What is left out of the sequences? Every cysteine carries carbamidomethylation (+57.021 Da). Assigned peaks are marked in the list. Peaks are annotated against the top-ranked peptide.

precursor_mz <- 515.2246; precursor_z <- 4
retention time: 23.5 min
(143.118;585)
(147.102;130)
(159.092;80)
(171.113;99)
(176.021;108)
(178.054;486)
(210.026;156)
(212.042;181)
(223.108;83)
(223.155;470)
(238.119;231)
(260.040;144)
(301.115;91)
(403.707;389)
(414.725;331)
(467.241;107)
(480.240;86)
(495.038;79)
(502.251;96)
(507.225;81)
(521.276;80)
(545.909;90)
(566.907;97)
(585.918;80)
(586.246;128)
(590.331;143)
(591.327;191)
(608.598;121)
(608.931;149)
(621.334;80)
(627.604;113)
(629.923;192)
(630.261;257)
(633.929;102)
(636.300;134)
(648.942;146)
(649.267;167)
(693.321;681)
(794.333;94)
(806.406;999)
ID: no confident match
Observed mass: 2056.869 Da

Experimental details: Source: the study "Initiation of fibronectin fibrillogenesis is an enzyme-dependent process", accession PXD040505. Sample organism: Homo sapiens. Proteins reduced with DTT, alkylated with iodoacetamide, trypsin digested in solution or in gel; C18 desalting; reverse-phase nanoLC on a Reprosil capillary; Q Exactive Plus or HF, positive mode, top 10 or top 18 HCD; MaxQuant or Andromeda search with lysine oxidation as a variable modification. Protein digestion was performed with trypsin. The data were collected using HCD fragmentation.